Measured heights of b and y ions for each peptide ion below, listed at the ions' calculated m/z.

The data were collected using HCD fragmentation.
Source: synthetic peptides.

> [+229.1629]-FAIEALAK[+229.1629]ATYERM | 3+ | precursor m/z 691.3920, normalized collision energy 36
(1198.645,143) y8,(884.008,816) b12^2,
(874.524,296) b6,(848.469,703) y13^2,
(819.487,194) b11^2,(812.950,510) y12^2,
(770.350,336) y6,(761.440,836) b5,
(756.408,489) y11^2,(737.955,642) b10^2,
(699.313,214) y5,(690.402,775) b4,
(687.431,601) b9^2,(656.368,367) y9^2,
(651.913,999) b8^2,(599.826,285) y8^2,
(564.308,143) y7^2,(561.360,581) b3,
(448.276,775) b2,(377.239,734) b1,
(306.159,622) y2,(150.058,133) y1

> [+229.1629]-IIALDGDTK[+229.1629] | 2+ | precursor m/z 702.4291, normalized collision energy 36
(1061.604,549) y8,(1028.583,90) b8,
(948.520,480) y7,(927.535,310) b7,
(877.483,290) y6,(764.399,350) y5,
(755.486,519) b5,(649.372,689) y4,
(640.460,220) b4,(592.350,70) y3,
(527.375,460) b3,(477.323,659) y2,
(456.338,729) b2,(376.276,260) y1,
(343.254,999) b1

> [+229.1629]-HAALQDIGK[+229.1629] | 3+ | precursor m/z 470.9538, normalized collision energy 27
(865.473,210) b6,(789.467,70) y5,
(750.446,50) b5,(661.408,410) y4,
(622.387,320) b4,(546.381,240) y3,
(509.303,420) b3,(489.782,10) b7^2,
(438.266,80) b2,(433.297,999) y2,
(433.240,859) b6^2,(395.237,10) y5^2,
(376.276,120) y1,(375.727,200) b5^2,
(367.229,70) b1,(331.208,20) y4^2,
(311.697,140) b4^2,(273.694,50) y3^2,
(255.155,160) b3^2,(219.637,40) b2^2

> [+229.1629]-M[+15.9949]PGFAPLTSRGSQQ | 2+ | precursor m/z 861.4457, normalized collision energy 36
(1345.686,999) y13,(1248.633,90) y12,
(1191.612,90) y11,(1044.543,210) y10,
(973.506,539) y9,(959.522,20) b7,
(876.453,30) y8,(846.438,10) b6,
(788.411,20) b13^2,(763.369,80) y7,
(749.385,140) b5,(678.348,90) b4,
(673.347,90) y13^2,(662.322,110) y6,
(652.355,20) b10^2,(575.290,60) y5,
(531.280,20) b3,(487.257,30) y9^2,
(419.188,20) y4,(377.206,729) b1,
(275.135,30) y2,(147.076,100) y1

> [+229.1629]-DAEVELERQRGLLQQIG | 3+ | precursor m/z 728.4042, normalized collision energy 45
(1015.515,90) b7,(1012.590,30) y9,
(920.008,40) y16^2,(886.472,100) b6,
(869.986,50) b13^2,(773.388,460) b5,
(770.434,60) y13^2,(728.391,50) b10^2,
(705.912,90) y12^2,(650.341,20) b9^2,
(644.345,410) b4,(586.311,90) b8^2,
(584.849,60) y10^2,(545.277,999) b3,
(416.234,290) b2,(345.197,639) b1,
(317.182,20) y3,(189.123,140) y2

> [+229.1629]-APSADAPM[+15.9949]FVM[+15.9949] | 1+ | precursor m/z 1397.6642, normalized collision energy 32
(1232.618,70) b10,(1133.550,80) b9,
(1097.464,30) y10,(986.481,50) b8,
(839.446,70) b7,(742.393,529) b6,
(727.315,20) y6,(671.356,999) b5,
(656.278,100) y5,(556.329,80) b4,
(485.292,60) b3,(412.190,20) y3,
(398.260,20) b2,(301.207,220) b1,
(265.122,10) y2,(166.053,20) y1

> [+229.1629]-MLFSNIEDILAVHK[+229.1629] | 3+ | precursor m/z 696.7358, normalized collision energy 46
(1292.676,20) b9,(1179.592,470) b8,
(1064.565,70) b7,(1024.635,10) y7,
(935.522,130) b6,(909.608,10) y6,
(822.438,999) b5,(796.524,90) y5,
(708.395,360) b4,(683.440,210) y4,
(621.363,529) b3,(612.403,200) y3,
(513.335,759) y2,(474.295,679) b2,
(376.276,899) y1,(361.211,450) b1,
(306.705,40) y3^2,(257.171,440) y2^2